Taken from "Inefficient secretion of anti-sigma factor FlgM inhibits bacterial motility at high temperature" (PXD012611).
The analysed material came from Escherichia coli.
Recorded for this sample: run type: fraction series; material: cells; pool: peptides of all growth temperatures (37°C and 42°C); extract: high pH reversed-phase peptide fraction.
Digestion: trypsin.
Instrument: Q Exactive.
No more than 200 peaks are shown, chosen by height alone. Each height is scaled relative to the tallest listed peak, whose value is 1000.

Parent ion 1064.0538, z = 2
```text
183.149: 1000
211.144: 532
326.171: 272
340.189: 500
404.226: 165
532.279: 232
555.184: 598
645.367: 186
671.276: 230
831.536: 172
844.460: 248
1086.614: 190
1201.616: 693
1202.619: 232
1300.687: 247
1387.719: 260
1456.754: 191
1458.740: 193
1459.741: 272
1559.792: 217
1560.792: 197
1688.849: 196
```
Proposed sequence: LDPIETASVDELQALQTQR, probability 0.98
PTMs: none; Monoisotopic mass: 2126.0855 Da; Precursor error: +3.5 ppm; Intensity explained: 80%; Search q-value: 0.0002; Protein's organism: Escherichia coli
Fragment matches:
404.226	y3
532.279	y4
645.367	y5
844.460	y7
1201.616	y10
1300.687	y11
1387.719	y12
1458.740	y13
1559.792	y14
1688.849	y15
326.171	b3
183.149	int(PI-CO)
211.144	int(PI)
340.189	int(PIE)
1202.619	y10 13C
1459.741	y13 13C
1560.792	y14 13C